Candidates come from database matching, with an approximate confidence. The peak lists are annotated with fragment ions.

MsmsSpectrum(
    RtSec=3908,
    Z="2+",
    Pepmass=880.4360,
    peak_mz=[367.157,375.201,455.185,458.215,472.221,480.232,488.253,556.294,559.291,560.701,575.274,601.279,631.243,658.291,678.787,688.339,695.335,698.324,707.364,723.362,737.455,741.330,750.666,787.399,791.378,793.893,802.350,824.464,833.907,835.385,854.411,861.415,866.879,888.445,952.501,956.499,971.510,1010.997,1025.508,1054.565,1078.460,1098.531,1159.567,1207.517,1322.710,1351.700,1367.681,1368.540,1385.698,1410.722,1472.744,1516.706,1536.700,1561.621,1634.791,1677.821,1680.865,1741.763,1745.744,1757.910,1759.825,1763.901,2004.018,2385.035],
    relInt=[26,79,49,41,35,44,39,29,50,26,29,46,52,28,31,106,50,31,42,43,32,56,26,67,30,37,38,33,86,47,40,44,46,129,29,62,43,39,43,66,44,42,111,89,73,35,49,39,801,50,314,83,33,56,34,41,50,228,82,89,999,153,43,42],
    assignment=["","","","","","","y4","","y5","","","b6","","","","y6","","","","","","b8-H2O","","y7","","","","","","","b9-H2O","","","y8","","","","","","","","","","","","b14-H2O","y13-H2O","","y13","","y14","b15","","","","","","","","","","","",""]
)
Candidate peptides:
- SSLSPEGTLTVEAPM[+15.9949]PK (prob. 60%)
- SSLSPEGTLTVEAP[+15.9949]MPK (prob. 30%)
Protein's organism: Homo sapiens | Neutral mass: 1758.857 Da

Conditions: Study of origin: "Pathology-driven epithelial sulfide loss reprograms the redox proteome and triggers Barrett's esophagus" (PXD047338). Species: Homo sapiens. The sample: material: esophageal biopsy. enzyme=trypsin. Which instrument? timsTOF Pro 2.